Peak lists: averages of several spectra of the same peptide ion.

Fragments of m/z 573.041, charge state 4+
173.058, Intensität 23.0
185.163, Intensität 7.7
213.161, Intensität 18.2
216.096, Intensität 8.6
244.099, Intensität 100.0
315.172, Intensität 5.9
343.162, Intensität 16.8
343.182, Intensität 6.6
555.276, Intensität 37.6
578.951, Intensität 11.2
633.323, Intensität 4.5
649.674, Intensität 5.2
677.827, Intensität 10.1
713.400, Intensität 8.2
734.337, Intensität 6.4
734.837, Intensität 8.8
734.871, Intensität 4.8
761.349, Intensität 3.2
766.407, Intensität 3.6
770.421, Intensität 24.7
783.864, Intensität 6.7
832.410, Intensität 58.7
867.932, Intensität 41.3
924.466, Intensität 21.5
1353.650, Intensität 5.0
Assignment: DGAVVLAPVNPKDDHQHWYK (almost certain, 99%)
Mods: none | Chemical formula: C104H153N29O30 | Matched intensity: 86% | Bonds covered: 10 of 19 | Order taken from the database: D1-G2, P11-Q16, H17-K20
Fragment assignments:
173.058	b2
185.163	internal-VL-CO
213.161	internal-VL
216.096	a3
244.099	b3
315.172	a4
343.162	b4
555.276	y13³⁺
578.951	y14³⁺
633.323	y4
649.674	y16³⁺
734.337	y11²⁺
734.837	y11²⁺ M+1
783.864	y12²⁺
832.410	y13²⁺
867.932	y14²⁺
924.466	y15²⁺
1353.650	y10

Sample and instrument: In terms of species, the sample is from Zea mays. The experiment used CID for fragmentation.